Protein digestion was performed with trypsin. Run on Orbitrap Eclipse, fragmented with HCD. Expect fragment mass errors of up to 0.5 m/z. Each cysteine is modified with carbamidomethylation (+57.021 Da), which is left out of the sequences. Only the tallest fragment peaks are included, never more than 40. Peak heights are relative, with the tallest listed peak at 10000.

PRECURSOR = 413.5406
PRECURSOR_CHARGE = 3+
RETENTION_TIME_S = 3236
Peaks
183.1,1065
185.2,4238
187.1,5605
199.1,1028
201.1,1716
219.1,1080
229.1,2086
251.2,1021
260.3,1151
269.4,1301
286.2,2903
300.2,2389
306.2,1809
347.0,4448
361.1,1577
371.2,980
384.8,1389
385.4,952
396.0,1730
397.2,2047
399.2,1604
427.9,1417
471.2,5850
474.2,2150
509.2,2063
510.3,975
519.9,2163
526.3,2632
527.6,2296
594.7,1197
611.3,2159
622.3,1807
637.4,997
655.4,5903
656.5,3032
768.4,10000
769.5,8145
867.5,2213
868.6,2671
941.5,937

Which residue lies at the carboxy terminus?
It is arginine (R).

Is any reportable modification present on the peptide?
None to report.

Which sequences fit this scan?
EAPSGWHLWR (prob. 99%)

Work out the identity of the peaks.
183.1: b2-H2O | 201.1: b2 | 347.0: y8³⁺ | 361.1: y2 | 399.2: y5²⁺ | 427.9: y6²⁺ | 471.2: y7²⁺ | 474.2: y3 | 519.9: y8²⁺ | 611.3: y4 | 941.5: y7

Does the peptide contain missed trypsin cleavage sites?
No missed cleavages.

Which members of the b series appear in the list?
b2.